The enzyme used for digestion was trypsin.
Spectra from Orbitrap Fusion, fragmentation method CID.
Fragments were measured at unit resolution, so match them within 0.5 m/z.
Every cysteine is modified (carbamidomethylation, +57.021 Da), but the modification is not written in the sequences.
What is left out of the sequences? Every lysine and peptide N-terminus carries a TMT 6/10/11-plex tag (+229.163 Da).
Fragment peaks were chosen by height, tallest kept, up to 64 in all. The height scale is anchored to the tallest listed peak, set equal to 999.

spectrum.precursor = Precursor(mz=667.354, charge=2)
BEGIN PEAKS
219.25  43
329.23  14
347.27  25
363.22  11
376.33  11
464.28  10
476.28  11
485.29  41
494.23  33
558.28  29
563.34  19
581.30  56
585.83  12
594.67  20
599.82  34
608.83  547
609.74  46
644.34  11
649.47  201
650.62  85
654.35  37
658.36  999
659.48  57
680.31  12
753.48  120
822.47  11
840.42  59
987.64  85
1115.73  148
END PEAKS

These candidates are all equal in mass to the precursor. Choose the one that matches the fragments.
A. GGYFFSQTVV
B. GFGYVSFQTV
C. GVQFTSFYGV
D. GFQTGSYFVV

Option B. How many b and y ions match? 2 for A, 10 for B, 1 for C and 0 for D.

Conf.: 99%
Assigned peaks: [(219.25, "y2 +TV"), (347.27, "y3 +Q"), (494.23, "y4 +F"), (581.30, "y5 +S"), (654.35, "b4"), (753.48, "b5 +V"), (840.42, "b6 +S"), (987.64, "b7 +F"), (1115.73, "b8 +Q"), (563.34, "y5-H2O"), (822.47, "b6-H2O"), (658.36, "p-H2O^2")]